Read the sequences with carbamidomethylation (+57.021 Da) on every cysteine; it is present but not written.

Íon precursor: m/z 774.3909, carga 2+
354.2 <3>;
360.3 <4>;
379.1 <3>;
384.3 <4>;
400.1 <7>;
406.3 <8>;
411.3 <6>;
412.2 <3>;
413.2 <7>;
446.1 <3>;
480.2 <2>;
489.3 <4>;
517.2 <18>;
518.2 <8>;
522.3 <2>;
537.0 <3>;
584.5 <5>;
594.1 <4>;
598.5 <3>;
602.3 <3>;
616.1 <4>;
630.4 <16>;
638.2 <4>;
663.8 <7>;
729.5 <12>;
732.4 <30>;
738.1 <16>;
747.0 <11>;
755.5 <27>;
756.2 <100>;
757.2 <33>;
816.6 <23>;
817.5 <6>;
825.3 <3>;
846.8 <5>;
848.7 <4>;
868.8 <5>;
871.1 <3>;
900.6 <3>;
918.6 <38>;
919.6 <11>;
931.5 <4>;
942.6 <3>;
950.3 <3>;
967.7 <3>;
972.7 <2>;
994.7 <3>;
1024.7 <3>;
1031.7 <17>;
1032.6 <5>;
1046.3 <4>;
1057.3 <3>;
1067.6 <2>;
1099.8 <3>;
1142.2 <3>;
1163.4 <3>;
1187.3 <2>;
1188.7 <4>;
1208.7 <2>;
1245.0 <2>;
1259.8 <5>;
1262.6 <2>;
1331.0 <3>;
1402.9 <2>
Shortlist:
  [Gln->pyro-Glu]-QELYLWDSVAAAAK, high
Modifications: cyclisation to pyroglutamate on the N-terminus
Chemical formula: C72H106N16O22
Precursor error: +0.3 ppm
Backbone bonds with an ion: 7 of 13
Fragment assignments:
354.2 <3> = b3;
360.3 <4> = y4;
379.1 <3> = ?;
384.3 <4> = ?;
400.1 <7> = ?;
406.3 <8> = ?;
411.3 <6> = ?;
412.2 <3> = ?;
413.2 <7> = ?;
446.1 <3> = ?;
480.2 <2> = ?;
489.3 <4> = a4;
517.2 <18> = b4;
518.2 <8> = b4 isotope;
522.3 <2> = ?;
537.0 <3> = ?;
584.5 <5> = ?;
594.1 <4> = ?;
598.5 <3> = ?;
602.3 <3> = a5;
616.1 <4> = ?;
630.4 <16> = b5;
638.2 <4> = ?;
663.8 <7> = ?;
729.5 <12> = ?;
732.4 <30> = y8;
738.1 <16> = ?;
747.0 <11> = ?;
755.5 <27> = ?;
756.2 <100> = ?;
757.2 <33> = ?;
816.6 <23> = b6;
817.5 <6> = b6 isotope;
825.3 <3> = ?;
846.8 <5> = ?;
848.7 <4> = ?;
868.8 <5> = ?;
871.1 <3> = ?;
900.6 <3> = y9-H2O;
918.6 <38> = y9;
919.6 <11> = y9 isotope;
931.5 <4> = b7;
942.6 <3> = ?;
950.3 <3> = ?;
967.7 <3> = ?;
972.7 <2> = ?;
994.7 <3> = ?;
1024.7 <3> = ?;
1031.7 <17> = y10;
1032.6 <5> = y10 isotope;
1046.3 <4> = ?;
1057.3 <3> = ?;
1067.6 <2> = ?;
1099.8 <3> = b9-H2O;
1142.2 <3> = ?;
1163.4 <3> = ?;
1187.3 <2> = ?;
1188.7 <4> = b10;
1208.7 <2> = ?;
1245.0 <2> = ?;
1259.8 <5> = b11;
1262.6 <2> = ?;
1331.0 <3> = ?;
1402.9 <2> = ?

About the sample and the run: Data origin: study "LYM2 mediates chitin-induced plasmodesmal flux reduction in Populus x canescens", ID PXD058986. organism=Populus tremula x Populus alba. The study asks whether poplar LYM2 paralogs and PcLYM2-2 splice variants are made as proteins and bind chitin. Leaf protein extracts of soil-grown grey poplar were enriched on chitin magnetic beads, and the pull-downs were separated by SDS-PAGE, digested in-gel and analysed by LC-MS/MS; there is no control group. Experimental condition: strain: INRA 717-1B4; material: leaf; extract: chitin bead affinity pull-down, SDS-PAGE gel slice in-gel tryptic digest. The proteins underwent trypsin digestion. Acquired on LTQ Orbitrap Velos. Low-resolution MS/MS; allow 0.5 m/z on fragment masses.